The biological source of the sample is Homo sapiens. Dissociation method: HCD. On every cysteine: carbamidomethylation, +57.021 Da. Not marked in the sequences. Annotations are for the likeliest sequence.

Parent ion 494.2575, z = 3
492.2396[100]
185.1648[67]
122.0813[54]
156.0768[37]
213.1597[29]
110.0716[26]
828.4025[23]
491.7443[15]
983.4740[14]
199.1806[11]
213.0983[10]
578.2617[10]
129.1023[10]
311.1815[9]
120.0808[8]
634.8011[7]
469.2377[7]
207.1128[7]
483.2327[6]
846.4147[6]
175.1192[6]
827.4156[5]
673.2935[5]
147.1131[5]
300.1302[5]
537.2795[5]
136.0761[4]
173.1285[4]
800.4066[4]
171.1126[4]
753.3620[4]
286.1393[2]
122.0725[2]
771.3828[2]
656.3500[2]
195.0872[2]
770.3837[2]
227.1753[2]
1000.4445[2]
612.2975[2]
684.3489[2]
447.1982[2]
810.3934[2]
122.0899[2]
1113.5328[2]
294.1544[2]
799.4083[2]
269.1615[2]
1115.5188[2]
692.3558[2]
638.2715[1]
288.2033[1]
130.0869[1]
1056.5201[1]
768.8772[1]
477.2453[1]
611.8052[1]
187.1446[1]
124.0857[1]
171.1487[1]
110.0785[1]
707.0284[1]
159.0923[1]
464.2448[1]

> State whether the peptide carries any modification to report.
Yes. Modification(s): deamidation on Q10.

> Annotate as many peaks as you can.
156.08 → y1 +H
213.10 → y2 +G
300.13 → y3 +S
447.20 → y4 +F
673.29 → y6 +PQ[Deamidated]
983.47 → y9 +PGR
492.24 → y9++
578.26 → y11++ +GD
634.80 → y12++ +I
213.16 → b2 +VL
195.09 → y2-H2O
483.23 → y9-H2O++
185.16 → a2
171.11 → int(IG)
199.18 → int(LI-CO)
227.18 → int(LI)
286.14 → int(IGD)
311.18 → int(PGR)
537.28 → int(PGRPQ[Deamidated])
684.35 → int(PGRPQ[Deamidated]F)
110.07 → immonium H
120.08 → immonium F

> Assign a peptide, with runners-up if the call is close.
VLIGDPGRPQ[Deamidated]FSGH (confident)

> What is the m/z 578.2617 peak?
m/z 578.2617 is due to y11++, that is, the last 11 residues (GDPGRPQFSGH), charge 2+.

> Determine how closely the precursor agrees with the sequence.
Expected m/z 494.2563; deviation +2.5 ppm.

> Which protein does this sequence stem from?
Electron transfer flavoprotein beta subunit lysine methyltransferase (ETFBKMT, Q8IXQ9), residues 214 to 227.

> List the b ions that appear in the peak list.
b2.